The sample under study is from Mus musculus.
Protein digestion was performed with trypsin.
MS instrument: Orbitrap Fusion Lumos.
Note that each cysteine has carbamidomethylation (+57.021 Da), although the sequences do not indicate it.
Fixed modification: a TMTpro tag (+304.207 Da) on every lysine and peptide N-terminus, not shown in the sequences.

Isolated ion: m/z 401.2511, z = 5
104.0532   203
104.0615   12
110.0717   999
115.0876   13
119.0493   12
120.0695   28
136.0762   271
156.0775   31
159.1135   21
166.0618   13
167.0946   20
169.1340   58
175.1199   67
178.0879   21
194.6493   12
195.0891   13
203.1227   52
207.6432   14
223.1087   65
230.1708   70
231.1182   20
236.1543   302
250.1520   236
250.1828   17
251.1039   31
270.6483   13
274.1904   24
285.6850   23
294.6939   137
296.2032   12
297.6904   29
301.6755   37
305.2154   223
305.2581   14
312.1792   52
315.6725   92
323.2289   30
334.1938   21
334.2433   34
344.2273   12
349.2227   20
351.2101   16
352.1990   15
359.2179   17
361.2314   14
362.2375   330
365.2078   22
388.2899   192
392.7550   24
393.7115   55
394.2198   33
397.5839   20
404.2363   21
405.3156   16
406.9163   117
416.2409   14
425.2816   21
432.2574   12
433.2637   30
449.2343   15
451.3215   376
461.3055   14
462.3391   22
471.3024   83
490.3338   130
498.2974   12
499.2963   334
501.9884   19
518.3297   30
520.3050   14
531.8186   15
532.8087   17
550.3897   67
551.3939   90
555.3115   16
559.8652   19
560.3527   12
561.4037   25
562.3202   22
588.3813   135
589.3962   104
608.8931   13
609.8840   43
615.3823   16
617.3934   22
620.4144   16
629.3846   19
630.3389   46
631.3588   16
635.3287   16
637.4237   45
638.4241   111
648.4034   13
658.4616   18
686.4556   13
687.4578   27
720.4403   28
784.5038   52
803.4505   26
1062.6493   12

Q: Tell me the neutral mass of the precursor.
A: The neutral mass is 2001.219 Da, from (m/z − 1.00728) × 5.

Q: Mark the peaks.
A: y1 451.3215, y2 588.3813, y2^2 294.6939, y3^2 344.2273, y4 784.5038, y4^2 392.7550, y6^2 637.4237, y6^3 425.2816, y8^3 501.9884, b1 362.2375, b2 499.2963, b2^2 250.1520, b3 630.3389, b3^2 315.6725, b4^2 365.2078, b6^3 406.9163, a1 334.2433, a2 471.3024, internal MV-CO 203.1227, internal MV 231.1182, internal GK-CO 462.3391, internal GK 490.3338, internal VGKP 686.4556, internal MVGK 720.4403, imm M 104.0532, imm H 110.0717, whole tag 305.2154

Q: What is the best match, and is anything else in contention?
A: GHMVGKPVHK - 99%

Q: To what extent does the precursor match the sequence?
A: Expected m/z 401.2498; deviation +3.2 ppm.